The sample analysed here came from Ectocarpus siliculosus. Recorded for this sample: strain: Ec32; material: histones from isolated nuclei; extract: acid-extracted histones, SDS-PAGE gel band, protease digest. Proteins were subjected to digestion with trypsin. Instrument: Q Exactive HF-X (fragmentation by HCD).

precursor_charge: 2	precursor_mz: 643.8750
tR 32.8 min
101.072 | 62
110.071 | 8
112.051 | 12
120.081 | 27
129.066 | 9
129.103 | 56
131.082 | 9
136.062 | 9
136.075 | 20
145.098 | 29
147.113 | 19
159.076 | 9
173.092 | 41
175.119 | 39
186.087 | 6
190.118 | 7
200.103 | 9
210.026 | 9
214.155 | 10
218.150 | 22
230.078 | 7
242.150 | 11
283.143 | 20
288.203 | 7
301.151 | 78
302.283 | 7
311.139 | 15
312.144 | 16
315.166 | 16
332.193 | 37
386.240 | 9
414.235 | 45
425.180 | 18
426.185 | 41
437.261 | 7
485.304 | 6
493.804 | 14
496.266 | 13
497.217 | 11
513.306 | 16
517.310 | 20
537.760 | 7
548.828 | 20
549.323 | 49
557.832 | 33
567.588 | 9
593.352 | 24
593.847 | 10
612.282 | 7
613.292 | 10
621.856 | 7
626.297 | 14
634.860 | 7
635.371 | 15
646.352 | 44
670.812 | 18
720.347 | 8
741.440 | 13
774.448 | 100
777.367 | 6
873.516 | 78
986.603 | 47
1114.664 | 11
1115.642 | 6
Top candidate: TAQLVKETLQR
Estimated probability: 0.99
Mods: none
Precursor mass error: +0.0 ppm
Explained intensity: 61%
Source protein: ATP synthase subunit beta, chloroplastic (atpB, D1J7B4)
Location: 376-386
Organism: Ectocarpus siliculosus
Precursor neutral mass: 1285.735 Da
Order not fixed by the main ion series: T8-Q10
Ions assigned: immonium Q = 101.072, a(2)+ = 145.098, b(2)+ = 173.092, y(1)+ = 175.119, internal-AQ = 200.103, internal-QL-CO = 214.155, internal-QL = 242.150, b(3)-H2O+ = 283.143, b(3)+ = 301.151, y(5)-NH3++ = 315.166, a(4)+ = 386.240, b(4)+ = 414.235, y(7)++ = 437.261, y(8)++ = 493.804, b(5)+ = 513.306, y(4)+ = 517.310, y(9)-H2O++ = 548.828, y(9)-NH3++ = 549.323, y(9)++ = 557.832, y(10)++ = 593.352, y(5)+ = 646.352, y(6)+ = 774.448, y(7)+ = 873.516, y(8)+ = 986.603, y(9)+ = 1114.664